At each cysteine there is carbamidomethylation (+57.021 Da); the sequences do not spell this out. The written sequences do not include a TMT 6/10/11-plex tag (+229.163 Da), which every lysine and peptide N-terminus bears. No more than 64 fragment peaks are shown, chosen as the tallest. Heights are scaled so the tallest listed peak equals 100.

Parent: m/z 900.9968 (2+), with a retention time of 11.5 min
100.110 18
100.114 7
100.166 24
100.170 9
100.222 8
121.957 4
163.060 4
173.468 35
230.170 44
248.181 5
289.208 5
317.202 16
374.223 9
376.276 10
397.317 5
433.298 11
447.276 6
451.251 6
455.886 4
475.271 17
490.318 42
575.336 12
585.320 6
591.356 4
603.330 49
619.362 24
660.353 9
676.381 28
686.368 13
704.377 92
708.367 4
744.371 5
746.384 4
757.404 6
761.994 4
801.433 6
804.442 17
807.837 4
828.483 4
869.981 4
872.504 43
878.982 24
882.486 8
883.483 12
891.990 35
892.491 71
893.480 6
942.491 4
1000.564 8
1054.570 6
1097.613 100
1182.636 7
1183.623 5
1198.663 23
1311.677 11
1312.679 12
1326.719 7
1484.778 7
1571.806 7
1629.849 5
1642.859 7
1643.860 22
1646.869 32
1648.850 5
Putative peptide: SGTQTPVPGQEGGK (prob. 99%)
Chemical formula: C71[13C]8H131N19[15N]2O26
Intensity explained: 67%
Backbone bonds with an ion: 13 of 13
From protein: SRP9 domain-containing protein (CTHT_0071070, G0SFJ6)
Residues: 179-192
Taxon: Chaetomium thermophilum
Neutral mass: 1799.979 Da
Order not fixed by the main ion series: none
Marked peaks:
- 376.276: y1
- 433.298: y2
- 490.318: y3
- 619.362: y4
- 804.442: y6
- 451.251: y7 2+
- 1000.564: y8
- 1097.613: y9
- 1198.663: y10
- 1326.719: y11
- 1484.778: y13
- 317.202: b1
- 374.223: b2
- 475.271: b3
- 603.330: b4
- 704.377: b5
- 801.433: b6
- 1054.570: b9
- 1182.636: b10
- 1311.677: b11
- 585.320: b4-H2O
- 686.368: b5-H2O
- 882.486: b7-H2O
- 289.208: a1
- 447.276: a3
- 575.336: a4
- 676.381: a5
- 891.990: prec-H2O 2+
- 892.491: prec-NH3 2+
- 230.170: cleaved tag
- 1312.679: b11 M+1

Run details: Sample: Thermochaetoides thermophila. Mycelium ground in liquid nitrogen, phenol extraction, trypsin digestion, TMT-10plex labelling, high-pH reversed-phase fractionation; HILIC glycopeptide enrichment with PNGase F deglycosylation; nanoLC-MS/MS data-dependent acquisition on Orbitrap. Recorded for this sample: strain: CGMCC 3.17990; material: mycelium; medium: CCM medium; time: 3 days growth; temperature: 30, 50 and 55 °C mixed in one TMT set; fraction: 15. Proteins were proteolysed with trypsin. Fragmentation was carried out by HCD, with Q Exactive Plus as the instrument.